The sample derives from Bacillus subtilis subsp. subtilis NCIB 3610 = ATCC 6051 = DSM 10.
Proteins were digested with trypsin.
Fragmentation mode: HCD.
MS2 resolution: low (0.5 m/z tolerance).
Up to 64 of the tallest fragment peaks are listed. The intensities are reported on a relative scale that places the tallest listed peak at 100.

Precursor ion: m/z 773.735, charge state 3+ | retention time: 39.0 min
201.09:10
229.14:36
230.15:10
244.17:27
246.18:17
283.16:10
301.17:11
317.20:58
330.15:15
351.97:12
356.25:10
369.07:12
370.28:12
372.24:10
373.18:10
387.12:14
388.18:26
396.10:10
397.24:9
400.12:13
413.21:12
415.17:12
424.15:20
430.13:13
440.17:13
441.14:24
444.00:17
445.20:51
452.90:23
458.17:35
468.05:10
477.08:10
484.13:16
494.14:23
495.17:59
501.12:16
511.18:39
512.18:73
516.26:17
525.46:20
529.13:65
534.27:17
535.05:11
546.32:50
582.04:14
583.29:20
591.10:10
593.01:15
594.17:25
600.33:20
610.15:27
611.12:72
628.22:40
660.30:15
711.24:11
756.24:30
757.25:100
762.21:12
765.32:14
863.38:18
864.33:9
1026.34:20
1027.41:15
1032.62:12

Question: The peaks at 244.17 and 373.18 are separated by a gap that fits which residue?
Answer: The peaks are 129.01 apart, matching glutamate (E) with residue mass 129.04.

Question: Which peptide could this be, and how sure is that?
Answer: EVKPEHLAYIIYTSGSTGEPK, confident

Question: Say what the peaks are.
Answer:
229.14: b2
244.17: y2
452.90: b8(2+)
583.29: b5
1026.34: y10
600.33: y6-H2O
863.38: y9
534.27: b9(2+)
1027.41: y10 13C
430.13: y4
762.21: y8
413.21: y4-NH3
373.18: y3
201.09: a2
591.10: b10(2+)
864.33: y9 13C

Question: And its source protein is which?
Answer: Polyketide synthase PksN (pksN, O31782), residues 609 to 629.